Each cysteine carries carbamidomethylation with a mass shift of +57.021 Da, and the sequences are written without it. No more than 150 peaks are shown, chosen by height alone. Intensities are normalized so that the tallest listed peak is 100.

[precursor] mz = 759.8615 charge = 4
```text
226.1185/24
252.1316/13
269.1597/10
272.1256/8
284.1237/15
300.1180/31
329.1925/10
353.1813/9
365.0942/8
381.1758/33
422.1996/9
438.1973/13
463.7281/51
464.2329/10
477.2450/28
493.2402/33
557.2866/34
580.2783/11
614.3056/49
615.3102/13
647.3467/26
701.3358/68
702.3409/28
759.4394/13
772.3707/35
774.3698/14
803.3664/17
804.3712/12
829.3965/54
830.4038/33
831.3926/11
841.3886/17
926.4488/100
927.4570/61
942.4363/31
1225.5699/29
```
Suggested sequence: unidentified

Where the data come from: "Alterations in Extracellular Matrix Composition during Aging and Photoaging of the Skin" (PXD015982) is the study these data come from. The sample was obtained from Homo sapiens. Recorded for this sample: material: skin, hip. Digestion of the proteins employed trypsin. Mass spectrometer used: LTQ Orbitrap Velos.